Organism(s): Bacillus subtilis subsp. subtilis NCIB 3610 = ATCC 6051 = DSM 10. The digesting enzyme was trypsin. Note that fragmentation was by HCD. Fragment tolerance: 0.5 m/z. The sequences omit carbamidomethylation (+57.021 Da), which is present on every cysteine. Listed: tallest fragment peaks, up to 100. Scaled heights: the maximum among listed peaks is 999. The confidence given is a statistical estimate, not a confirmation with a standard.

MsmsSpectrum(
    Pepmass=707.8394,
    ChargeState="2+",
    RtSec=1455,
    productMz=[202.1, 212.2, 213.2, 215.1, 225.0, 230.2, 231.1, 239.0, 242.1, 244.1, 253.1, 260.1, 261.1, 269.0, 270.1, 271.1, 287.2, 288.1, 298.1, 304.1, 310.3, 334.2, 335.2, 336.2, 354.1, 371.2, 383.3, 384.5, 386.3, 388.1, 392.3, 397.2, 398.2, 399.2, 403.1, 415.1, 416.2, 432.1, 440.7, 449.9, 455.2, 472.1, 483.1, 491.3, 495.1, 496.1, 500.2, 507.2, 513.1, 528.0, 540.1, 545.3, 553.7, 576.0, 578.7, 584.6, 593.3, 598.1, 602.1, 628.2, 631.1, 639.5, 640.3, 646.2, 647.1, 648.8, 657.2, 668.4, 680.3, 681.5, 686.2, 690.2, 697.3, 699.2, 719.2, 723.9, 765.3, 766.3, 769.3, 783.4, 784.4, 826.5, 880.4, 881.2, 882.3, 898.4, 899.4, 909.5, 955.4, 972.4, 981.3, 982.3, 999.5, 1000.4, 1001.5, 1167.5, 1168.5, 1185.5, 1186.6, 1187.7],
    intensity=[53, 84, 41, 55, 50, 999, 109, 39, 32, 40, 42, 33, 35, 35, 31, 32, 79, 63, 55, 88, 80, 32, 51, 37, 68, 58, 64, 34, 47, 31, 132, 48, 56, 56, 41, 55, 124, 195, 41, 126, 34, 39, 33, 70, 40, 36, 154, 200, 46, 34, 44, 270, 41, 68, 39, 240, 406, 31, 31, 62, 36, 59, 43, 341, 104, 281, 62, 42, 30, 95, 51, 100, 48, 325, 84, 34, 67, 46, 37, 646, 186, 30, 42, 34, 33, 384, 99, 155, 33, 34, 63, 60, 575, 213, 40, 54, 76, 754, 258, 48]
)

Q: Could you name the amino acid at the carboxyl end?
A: R, that is, arginine.

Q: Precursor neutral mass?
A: The value is 1413.664 Da, the product of (m/z − 1.00728) and 2.

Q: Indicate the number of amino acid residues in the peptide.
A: A total of 11 residues.

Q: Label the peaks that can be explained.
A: a2 at 202.1; b2-H2O at 212.2; b2 at 230.2; y2 at 304.1; a3 at 388.1; y6++ at 392.3; b3-H2O at 398.2; b3-NH3 at 399.2; y3-NH3 at 415.1; b3 at 416.2; y3 at 432.1; y7++ at 449.9; b4-NH3 at 500.2; y4 at 545.3; y9++ at 593.3; y5 at 646.2; y5 isotope at 647.1; parent-H2O++ at 699.2; y6-H2O at 765.3; b6 at 769.3; y6 at 783.4; y6 isotope at 784.4; y7-H2O at 880.4; y7 at 898.4; y7 isotope at 899.4; y8 at 999.5; y8 isotope at 1000.4; y9-H2O at 1167.5; y9-NH3 at 1168.5; y9 at 1185.5; y9 isotope at 1186.6

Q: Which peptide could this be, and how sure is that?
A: TQWTDHTLQER
ID confidence: very high, 99%

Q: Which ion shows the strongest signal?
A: What appears at m/z 230.2 is b2, namely the first 2 residues (TQ), charge 1+.

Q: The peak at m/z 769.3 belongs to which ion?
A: The m/z 769.3 peak is b6, meaning the first 6 residues (TQWTDH), charge 1+.

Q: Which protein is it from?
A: Uncharacterized protein YrdA (yrdA, O07079), residues 97 to 107.